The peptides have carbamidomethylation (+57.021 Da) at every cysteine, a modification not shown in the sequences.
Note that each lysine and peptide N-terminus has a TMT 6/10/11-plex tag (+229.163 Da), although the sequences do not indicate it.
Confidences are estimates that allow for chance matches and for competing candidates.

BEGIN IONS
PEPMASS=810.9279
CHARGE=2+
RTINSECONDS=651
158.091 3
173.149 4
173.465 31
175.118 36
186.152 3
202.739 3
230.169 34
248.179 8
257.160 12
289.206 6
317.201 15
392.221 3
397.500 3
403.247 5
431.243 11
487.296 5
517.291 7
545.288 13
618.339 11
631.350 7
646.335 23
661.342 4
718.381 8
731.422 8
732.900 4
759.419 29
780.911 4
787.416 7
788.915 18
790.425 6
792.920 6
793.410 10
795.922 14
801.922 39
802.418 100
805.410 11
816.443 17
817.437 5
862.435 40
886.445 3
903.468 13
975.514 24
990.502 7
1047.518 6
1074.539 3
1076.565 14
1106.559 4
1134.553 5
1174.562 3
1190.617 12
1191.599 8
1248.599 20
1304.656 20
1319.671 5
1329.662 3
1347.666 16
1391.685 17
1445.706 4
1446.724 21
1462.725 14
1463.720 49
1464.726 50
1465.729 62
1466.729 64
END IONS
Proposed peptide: SNNTLGSSGSGGVVR
How sure: 99%
Lower-ranked matches: none close
Error: -1.1 ppm
Measured neutral mass: 1619.841 Da
Stretches of unproven order: none
Peak annotations: {"158.091": "y1-NH3", "175.118": "y1", "230.169": "whole tag", "257.160": "y2-NH3", "289.206": "a1", "317.201": "b1", "403.247": "a2", "431.243": "b2", "487.296": "y5", "517.291": "a3", "545.288": "b3", "618.339": "a4", "631.350": "y7", "646.335": "b4", "718.381": "y8", "731.422": "a5", "759.419": "b5", "801.922": "precursor-H2O++", "802.418": "precursor-NH3++", "805.410": "y9", "816.443": "b6", "862.435": "y10", "886.445": "b7-NH3", "903.468": "b7", "975.514": "y11", "990.502": "b8", "1047.518": "b9", "1076.565": "y12", "1106.559": "a10", "1134.553": "b10", "1174.562": "b11-NH3", "1190.617": "y13", "1248.599": "b12", "1304.656": "y14", "1319.671": "a13", "1329.662": "b13-H2O", "1347.666": "b13", "1446.724": "b14"}

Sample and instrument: The sample was taken from Thermochaetoides thermophila. Sample details: strain: CGMCC 3.17990; material: mycelium; medium: CCM medium; time: 3 days growth; temperature: 30, 50 and 55 °C mixed in one TMT set; fraction: 10. Digested with trypsin. Setup: Q Exactive Plus, HCD.